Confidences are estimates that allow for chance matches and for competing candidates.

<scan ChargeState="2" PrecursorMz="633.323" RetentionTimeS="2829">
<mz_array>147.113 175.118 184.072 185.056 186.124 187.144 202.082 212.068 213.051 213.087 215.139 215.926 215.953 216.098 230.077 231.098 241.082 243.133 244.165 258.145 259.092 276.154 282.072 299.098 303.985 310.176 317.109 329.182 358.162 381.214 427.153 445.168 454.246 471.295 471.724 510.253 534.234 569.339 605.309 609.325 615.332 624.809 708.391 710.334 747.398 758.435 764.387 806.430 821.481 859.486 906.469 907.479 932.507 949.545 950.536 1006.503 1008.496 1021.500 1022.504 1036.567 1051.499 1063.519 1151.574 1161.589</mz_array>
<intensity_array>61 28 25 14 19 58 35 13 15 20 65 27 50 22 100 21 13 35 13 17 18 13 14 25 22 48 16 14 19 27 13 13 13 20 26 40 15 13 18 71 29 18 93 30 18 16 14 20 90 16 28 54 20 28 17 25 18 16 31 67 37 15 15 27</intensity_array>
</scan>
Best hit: NDSQLVVEAYK
Chance of being right: 99%
PTMs: none
Elemental formula: C55H88N14O20
Intensity explained: 43%
Cleavages seen: 9 of 10
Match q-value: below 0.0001
Protein match: Formin binding protein 1 (FNBP1, G5E6K6)
Residues: 263-273
Taxon: Bos taurus
Neutral mass: 1264.631 Da
Residues whose order the peaks leave open: N1-D2
What each peak is: {"b2": 230.08, "y6": 708.39, "y7": 821.48, "y5": 609.33, "y9": 1036.57, "y1": 147.11, "y2": 310.18, "y4": 510.25, "a2": 202.08, "y3": 381.21, "b3-H2O": 299.10, "int SQ": 216.10, "y8-NH3": 932.51, "precursor-NH3²⁺": 624.81, "b3": 317.11, "b2-NH3": 213.05, "int SQL": 329.18, "b2-H2O": 212.07, "b4": 445.17, "b4-H2O": 427.15}

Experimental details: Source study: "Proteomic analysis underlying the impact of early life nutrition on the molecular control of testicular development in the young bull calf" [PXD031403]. The sample is from Bos taurus. The sample: material: testes parenchyma. Enzyme: trypsin. Peptides were fragmented with HCD and the spectra were recorded on Q Exactive.